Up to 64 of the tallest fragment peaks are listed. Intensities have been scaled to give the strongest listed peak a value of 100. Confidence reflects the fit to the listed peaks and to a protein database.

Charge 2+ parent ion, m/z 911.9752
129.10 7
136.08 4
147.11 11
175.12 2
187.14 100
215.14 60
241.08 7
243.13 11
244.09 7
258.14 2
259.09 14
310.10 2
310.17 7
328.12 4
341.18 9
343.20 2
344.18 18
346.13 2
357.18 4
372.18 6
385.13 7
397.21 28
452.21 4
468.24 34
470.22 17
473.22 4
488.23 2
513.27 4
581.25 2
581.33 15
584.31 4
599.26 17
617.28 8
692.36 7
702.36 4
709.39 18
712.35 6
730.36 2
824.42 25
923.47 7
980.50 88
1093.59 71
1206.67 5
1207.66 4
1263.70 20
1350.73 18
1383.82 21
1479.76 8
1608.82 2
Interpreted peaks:
129.10,y1-18
136.08,Imm-Y
147.11,y1
187.14,a2
215.14,b2
241.08,internal EE-18
243.13,internal LE
244.09,internal DQ
258.14,internal SGI
259.09,internal EE
310.17,y2
328.12,internal EES-18
344.18,b3
346.13,internal EES
357.18,internal DQL
372.18,internal LEE
397.21,y3
468.24,y4
473.22,b4
581.33,y5
599.26,b6-18
617.28,b6
692.36,y6-17
702.36,a7
709.39,y6
712.35,b7-18
730.36,b7
824.42,y7
923.47,y8
980.50,y9
1093.59,y10
1206.67,y11
1263.70,y12
1350.73,y13
1479.76,y14
1608.82,y15
Sequence: TLEESGILGVDQLASYK
Posterior probability: 0.99
PTMs: none
Formula: C80H131N19O29
Precursor error: -0.1 ppm
Matched intensity: 89%
Backbone bonds with an ion: 15 of 16
Organism: Leishmania mexicana
Residues the ladder does not order: T1-L2

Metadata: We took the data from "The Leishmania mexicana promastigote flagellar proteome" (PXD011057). Source species: Leishmania mexicana MHOM/GT/2001/U1103. The study defines the protein composition of the Leishmania mexicana promastigote flagellum. Promastigotes were deflagellated by calcium shock and mechanical shearing; isolated flagella and deflagellated cell bodies were each split into detergent-soluble and detergent-insoluble fractions, and the four fractions were compared by label-free spectral index quantitation (SINQ) to find proteins enriched in each. Conditions of this sample: run type: fraction series; time: promastigote stage; material: deflagellated cell bodies; extract: detergent-soluble (1% octylglucoside supernatant); fraction: gel slice 3. Digested with trypsin. MS used: Q Exactive.